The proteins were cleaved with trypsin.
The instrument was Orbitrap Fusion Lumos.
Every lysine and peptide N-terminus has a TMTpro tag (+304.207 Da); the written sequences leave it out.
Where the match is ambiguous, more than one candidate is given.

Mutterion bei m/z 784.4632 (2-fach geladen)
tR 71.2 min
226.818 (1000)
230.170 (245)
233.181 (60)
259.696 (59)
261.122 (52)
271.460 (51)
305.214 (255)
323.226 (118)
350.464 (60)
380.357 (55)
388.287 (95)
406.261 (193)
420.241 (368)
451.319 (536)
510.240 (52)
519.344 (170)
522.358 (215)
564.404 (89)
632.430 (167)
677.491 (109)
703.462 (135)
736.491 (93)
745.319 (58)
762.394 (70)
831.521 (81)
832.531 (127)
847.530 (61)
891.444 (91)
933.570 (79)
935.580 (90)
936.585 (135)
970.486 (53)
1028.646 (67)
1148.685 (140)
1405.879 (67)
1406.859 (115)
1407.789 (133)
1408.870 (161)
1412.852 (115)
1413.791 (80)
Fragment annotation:
451.319  y1+
564.404  y2+
677.491  y3+
935.580  y5+
1148.685  y7+
420.241  b1+
762.394  b4+
891.444  b5+
305.214  cleaved tag
First choice: N[+0.9840]NVEELLK - 0.70 or N[+0.9840]NVEELIK - 0.25
The I/L forms fit the peaks equally well.